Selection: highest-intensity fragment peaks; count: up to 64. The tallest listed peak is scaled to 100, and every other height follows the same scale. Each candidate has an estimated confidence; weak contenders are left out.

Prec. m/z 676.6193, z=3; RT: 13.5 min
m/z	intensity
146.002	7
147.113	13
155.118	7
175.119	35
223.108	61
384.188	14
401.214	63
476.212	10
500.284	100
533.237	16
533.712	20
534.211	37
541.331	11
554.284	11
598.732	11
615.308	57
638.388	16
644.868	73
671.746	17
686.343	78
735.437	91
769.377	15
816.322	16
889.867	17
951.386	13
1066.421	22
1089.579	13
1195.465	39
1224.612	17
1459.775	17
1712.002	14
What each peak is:
y1	175.119
y3	401.214
y4	500.284
y5	615.308
y6	686.343
b7	951.386
b8	1066.421
b8++	533.712
b9	1195.465
b10++	671.746
y3-NH3	384.188
y7-CH4SO	769.377
a2	223.108
What it could be:
1) SYHRYEDDEM[+15.9949]ADVPER	0.99
Modified residues: oxidation on M10
Chemical formula: C84H122N24O33S
Error: +1.7 ppm
Cleavages seen: 8 of 15
Protein match: non-specific serine/threonine protein kinase (SMACR_02921, A0A8S8ZXD3)
Location: 648-663
Organism: Sordaria macrospora
Observed mass: 2026.836 Da
Order taken from the database: S1-D7, P14-E15

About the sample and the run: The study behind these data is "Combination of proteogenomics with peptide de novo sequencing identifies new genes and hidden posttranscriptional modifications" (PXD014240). In terms of species, the sample is from Sordaria macrospora. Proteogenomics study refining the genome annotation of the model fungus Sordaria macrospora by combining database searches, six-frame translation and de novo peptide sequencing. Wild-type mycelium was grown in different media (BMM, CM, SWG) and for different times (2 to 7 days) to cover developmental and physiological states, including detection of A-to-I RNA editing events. Conditions of this sample: strain: R19027 (wild type); genotype: wild type; genome: PRJNA391581; material: mycelium; time: 7 days; medium: BMM liquid medium; method: trypsin digestion, pH 8. Peptides were generated by digestion with trypsin.